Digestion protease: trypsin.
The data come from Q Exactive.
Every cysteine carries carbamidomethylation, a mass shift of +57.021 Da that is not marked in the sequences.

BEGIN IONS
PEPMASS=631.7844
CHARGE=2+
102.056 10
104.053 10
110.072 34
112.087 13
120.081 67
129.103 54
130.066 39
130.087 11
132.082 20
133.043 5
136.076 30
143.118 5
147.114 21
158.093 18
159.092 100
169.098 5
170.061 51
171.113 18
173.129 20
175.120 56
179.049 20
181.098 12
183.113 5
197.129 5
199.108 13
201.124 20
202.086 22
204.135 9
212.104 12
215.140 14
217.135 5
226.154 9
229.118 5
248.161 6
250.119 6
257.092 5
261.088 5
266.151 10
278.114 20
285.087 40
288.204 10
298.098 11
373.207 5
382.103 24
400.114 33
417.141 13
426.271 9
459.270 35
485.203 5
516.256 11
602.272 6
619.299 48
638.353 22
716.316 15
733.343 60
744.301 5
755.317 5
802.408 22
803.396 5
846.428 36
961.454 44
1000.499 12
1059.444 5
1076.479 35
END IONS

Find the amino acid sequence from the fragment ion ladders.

Taking the precursor at m/z 631.7844 with its charge of 2+, we get a neutral mass of 1261.554 Da.

For the y series, read from the C-terminus and start from water plus a proton (19.018):
y1 175.120: +156.102 = R
y2 288.204: +113.084 = L/I
y ion 459.270: +171.066 = possibly G + N
y ion 619.299: +160.029 = C(+57.02)
y ion 733.343: +114.044 = N
y ion 846.428: +113.085 = L/I
y ion 961.454: +115.026 = D
y ion 1076.479: +115.025 = D
Intact peptide (MH+) less the final y ion: 186.08 = W

Reading, N- to C-terminus: WDDLNC<gap 171.066>LR (unresolved stretches are given as masses). Each L may be isoleucine.

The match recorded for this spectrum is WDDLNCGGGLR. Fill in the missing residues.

The gap of 171.066 is GGG, calculated 171.064.
The whole peptide comes to 1261.551 Da, against 1261.554 measured.

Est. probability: 0.99
Peak identities: 159.092 immonium W, 733.343 y(7)+, 175.120 y(1)+, 619.299 y(6)+, 961.454 y(9)+, 846.428 y(8)+, 1076.479 y(10)+, 459.270 y(5)+, 158.093 y(1)-NH3+, 716.316 y(7)-NH3+, 417.141 b(3)+, 112.087 immonium R-NH3, 288.204 y(2)+, 602.272 y(6)-NH3+, 133.043 immonium C(cam)